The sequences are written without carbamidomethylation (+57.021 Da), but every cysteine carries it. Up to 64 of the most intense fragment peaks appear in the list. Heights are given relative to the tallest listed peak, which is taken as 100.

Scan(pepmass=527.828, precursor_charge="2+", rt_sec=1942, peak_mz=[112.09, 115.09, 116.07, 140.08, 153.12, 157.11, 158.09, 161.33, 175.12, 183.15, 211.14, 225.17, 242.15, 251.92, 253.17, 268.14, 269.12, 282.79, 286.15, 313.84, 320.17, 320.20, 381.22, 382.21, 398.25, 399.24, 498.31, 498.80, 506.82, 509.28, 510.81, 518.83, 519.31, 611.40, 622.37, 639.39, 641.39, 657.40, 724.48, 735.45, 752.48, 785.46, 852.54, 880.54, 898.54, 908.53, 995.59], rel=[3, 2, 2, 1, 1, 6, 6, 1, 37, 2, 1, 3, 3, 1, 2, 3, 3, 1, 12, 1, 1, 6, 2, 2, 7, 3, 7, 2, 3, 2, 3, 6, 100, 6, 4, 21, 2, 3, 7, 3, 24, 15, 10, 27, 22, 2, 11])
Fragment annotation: y1 = 175.12; y5 = 657.40; y6 = 785.46; y7 = 898.54; b3 = 398.25; b5 = 639.39; b5^2+ = 320.20; b6 = 752.48; b7 = 880.54; y1-H2O = 157.11; y1-NH3 = 158.09; y2-NH3 = 286.15; y3-NH3 = 399.24; b2-NH3 = 253.17; b3-NH3 = 381.22; b4-NH3 = 509.28; b5-NH3 = 622.37; b6-NH3 = 735.45; a5 = 611.40; a6 = 724.48; a7 = 852.54; parent-H2O^2+ = 518.83; parent-NH3^2+ = 519.31; int(LQ) = 242.15; imm R-NH3 = 112.09
Best match: RLQQLLQR
Certainty: near certain, 99%
Monoisotopic mass: 1053.6407 Da; Bond coverage: 6 of 7; Protein: Inhibitor of growth protein 2 (ING2, Q9H160); Taxon: Homo sapiens; Neutral mass: 1053.641 Da; Order not fixed by the main ion series: Q4-L5

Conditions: Taxon: Homo sapiens. The proteins underwent trypsin digestion. Spectra were acquired by HCD fragmentation.